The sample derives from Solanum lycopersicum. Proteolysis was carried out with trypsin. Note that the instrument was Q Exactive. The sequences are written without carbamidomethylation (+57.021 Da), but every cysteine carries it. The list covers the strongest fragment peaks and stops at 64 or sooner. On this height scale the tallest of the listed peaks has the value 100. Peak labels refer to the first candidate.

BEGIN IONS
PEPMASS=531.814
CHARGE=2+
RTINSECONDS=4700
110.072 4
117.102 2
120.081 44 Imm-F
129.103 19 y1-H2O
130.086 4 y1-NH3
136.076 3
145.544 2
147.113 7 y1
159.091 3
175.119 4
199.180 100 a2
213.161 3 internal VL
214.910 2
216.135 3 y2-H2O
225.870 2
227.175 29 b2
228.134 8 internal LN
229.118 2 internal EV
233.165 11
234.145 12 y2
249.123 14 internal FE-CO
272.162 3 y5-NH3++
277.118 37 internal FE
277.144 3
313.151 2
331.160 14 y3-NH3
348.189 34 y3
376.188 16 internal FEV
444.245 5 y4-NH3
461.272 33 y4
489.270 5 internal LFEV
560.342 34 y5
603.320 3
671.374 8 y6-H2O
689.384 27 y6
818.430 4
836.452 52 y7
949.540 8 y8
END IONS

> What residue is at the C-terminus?
Lysine [K].

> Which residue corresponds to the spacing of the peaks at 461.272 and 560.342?
The step is 99.070; valine (V) has residue mass 99.068 and matches it.

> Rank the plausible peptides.
LLFEVLNSK
Probability correct: 0.99

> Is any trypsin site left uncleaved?
No.

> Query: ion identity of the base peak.
The peak at m/z 199.180 comes from a2, that is, the first 2 residues (LL), charge 1+, minus CO.

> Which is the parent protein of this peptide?
AIR12 DOMON domain-containing protein (A0A3Q7H1J8), residues 36 to 44.

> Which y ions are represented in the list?
y1, y2, y3, y4, y5, y6, y7 and y8.